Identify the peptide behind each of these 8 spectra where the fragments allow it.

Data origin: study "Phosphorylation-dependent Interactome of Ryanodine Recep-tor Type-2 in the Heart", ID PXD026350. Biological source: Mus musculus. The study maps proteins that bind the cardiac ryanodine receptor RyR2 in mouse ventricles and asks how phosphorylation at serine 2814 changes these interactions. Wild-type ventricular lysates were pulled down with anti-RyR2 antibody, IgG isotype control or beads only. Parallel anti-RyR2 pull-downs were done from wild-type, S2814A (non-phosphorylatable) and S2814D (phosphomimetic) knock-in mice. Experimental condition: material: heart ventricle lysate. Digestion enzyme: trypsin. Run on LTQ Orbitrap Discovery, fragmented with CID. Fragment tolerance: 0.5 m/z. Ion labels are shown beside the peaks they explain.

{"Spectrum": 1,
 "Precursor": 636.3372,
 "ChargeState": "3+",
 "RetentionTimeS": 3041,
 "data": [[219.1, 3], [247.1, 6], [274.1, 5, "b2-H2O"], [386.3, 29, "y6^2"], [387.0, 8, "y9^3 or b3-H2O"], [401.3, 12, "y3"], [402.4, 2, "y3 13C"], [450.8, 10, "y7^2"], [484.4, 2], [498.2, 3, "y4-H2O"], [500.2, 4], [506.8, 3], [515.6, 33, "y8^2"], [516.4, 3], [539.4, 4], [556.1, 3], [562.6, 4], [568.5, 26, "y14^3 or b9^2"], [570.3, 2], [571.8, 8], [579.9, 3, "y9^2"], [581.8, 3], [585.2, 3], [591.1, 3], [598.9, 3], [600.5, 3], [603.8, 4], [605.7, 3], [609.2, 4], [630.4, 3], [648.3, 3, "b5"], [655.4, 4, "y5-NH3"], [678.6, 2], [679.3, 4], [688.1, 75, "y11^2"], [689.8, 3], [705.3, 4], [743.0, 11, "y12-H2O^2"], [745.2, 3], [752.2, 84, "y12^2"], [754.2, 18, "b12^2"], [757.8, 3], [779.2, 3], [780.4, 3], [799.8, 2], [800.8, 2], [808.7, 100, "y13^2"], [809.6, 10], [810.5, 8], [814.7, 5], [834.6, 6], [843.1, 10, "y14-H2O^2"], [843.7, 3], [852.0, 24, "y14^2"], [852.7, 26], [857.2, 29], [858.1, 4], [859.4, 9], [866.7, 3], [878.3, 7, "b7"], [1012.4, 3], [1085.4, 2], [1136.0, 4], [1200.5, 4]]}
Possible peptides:
1. (+57.02)-FSLKDTEEEVRDIIR - fairly high

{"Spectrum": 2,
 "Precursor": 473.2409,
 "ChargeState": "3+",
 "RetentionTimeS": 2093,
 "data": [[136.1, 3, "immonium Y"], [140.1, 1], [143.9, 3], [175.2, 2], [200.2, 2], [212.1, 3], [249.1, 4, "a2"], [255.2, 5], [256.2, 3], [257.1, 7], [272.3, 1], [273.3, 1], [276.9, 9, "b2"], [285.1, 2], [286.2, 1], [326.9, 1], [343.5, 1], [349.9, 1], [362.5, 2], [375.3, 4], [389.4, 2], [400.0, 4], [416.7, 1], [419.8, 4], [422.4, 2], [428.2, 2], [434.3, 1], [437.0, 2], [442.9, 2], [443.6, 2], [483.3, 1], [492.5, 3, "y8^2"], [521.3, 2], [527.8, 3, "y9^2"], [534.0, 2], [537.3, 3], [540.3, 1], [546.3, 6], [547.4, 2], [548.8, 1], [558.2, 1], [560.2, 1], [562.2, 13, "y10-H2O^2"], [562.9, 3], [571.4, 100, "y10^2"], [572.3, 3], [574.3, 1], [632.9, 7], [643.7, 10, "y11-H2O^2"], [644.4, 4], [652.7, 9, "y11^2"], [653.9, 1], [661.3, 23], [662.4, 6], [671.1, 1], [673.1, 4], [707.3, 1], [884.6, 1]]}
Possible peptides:
1. LYSAVC(+57.02)ALGNH(+57.02)R - medium

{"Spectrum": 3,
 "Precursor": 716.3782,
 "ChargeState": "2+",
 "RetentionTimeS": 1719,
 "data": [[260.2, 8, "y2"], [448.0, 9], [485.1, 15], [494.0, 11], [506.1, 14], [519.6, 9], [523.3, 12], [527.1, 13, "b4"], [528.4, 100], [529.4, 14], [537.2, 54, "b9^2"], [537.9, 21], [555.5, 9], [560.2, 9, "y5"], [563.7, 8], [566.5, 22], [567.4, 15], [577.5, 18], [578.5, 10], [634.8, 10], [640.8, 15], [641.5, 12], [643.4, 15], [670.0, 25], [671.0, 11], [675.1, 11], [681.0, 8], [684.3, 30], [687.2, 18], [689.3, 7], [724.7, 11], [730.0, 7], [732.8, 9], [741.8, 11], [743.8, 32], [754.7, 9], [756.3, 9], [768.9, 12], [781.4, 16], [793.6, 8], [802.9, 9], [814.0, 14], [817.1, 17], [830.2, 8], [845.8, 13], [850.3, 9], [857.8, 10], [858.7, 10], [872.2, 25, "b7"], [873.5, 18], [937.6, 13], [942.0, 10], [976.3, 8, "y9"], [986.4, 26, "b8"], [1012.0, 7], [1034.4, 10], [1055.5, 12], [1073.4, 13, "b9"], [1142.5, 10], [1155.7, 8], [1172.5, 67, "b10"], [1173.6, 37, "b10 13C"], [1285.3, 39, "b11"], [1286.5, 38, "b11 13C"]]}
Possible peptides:
1. (+57.02)-IERANAC(+57.02)NSVIK - medium

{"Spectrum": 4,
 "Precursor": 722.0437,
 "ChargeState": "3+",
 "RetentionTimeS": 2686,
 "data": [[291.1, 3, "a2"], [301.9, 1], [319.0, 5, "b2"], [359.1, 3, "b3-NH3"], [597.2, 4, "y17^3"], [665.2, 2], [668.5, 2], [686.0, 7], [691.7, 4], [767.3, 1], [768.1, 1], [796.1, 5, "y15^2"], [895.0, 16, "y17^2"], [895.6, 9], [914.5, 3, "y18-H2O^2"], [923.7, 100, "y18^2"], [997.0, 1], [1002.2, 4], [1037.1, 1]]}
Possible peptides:
1. (+57.02)-NFGPTGIGFGGLTQQVEKKE - very low

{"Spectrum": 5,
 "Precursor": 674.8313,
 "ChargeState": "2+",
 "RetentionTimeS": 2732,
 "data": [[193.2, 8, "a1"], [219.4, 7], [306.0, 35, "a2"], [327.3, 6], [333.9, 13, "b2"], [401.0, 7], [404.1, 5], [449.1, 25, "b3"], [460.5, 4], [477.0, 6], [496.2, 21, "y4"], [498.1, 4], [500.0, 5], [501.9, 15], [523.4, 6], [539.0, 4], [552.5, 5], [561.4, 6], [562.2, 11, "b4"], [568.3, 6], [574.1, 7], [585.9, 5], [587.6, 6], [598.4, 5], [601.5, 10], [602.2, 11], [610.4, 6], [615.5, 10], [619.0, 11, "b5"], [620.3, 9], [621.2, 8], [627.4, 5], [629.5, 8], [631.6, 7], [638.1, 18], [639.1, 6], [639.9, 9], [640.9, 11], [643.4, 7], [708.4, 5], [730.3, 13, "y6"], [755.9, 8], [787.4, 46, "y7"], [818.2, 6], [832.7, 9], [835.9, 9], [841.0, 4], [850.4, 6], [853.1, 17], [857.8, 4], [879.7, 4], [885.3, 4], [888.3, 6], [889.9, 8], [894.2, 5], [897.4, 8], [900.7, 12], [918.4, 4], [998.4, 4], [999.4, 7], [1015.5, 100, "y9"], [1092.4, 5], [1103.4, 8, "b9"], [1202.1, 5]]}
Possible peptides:
1. (+57.02)-YLDLGAYYSAR - medium

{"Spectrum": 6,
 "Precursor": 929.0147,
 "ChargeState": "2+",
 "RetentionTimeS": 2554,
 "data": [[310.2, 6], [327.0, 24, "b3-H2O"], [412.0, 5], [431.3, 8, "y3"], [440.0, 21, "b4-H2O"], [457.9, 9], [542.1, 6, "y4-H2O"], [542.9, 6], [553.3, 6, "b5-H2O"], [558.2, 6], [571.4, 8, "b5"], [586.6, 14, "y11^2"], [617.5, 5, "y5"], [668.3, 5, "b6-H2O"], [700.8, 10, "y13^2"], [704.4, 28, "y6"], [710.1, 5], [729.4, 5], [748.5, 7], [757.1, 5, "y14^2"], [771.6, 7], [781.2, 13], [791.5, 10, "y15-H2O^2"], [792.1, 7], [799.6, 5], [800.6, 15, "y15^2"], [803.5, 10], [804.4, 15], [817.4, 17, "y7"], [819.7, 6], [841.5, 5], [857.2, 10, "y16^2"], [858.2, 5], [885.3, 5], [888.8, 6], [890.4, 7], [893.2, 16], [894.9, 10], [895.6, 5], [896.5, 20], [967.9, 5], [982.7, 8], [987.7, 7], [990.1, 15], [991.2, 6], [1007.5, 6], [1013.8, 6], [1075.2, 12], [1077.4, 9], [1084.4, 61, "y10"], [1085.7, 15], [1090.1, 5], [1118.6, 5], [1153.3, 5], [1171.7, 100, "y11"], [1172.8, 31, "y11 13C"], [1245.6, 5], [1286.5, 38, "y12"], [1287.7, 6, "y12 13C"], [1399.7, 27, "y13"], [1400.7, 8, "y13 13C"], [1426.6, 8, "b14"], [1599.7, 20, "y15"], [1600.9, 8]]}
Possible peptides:
1. (+57.02)-SISIIDSPGILSGEKQR - medium

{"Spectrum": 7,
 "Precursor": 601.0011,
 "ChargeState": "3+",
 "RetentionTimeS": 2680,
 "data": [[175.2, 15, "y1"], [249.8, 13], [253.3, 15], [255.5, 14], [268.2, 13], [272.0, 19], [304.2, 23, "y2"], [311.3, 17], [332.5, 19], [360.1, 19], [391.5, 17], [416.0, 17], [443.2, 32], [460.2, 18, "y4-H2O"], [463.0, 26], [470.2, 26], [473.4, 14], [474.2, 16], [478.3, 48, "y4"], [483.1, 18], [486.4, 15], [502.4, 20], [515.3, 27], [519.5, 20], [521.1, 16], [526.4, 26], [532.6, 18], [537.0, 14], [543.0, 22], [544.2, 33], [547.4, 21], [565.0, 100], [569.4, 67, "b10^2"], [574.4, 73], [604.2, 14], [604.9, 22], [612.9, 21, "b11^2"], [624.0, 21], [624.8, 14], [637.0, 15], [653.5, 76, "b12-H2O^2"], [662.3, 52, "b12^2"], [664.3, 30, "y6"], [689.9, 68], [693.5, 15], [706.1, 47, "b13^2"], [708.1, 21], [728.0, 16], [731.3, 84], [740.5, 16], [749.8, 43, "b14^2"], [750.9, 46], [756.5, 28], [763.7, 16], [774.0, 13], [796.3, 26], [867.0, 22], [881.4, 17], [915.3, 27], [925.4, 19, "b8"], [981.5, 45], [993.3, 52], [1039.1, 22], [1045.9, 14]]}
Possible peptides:
1. (+57.02)-VRVGDDLILVSVSSER - medium

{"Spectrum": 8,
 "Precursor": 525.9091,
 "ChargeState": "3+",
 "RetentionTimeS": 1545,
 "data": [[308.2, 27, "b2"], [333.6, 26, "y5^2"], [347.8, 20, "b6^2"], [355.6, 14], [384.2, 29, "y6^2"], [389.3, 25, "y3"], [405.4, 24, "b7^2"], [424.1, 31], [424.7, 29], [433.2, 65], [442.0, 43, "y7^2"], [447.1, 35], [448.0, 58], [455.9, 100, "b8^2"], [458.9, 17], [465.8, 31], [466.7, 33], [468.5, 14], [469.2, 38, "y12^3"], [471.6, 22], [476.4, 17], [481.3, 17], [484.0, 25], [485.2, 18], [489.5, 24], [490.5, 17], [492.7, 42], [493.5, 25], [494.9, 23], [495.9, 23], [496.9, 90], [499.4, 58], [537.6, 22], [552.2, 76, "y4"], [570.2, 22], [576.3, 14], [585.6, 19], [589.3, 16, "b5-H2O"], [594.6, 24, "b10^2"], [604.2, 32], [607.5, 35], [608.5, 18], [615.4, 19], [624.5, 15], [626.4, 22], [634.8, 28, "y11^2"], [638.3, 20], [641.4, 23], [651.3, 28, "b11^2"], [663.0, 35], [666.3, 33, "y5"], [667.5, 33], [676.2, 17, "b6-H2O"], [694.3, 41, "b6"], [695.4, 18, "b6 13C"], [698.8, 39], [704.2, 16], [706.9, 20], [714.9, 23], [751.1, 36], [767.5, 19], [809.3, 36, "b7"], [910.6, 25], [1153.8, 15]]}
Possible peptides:
1. (+57.02)-IHPSDSDTNYNQK - low
2. IH(+57.02)PSDSDTNYNQK - very low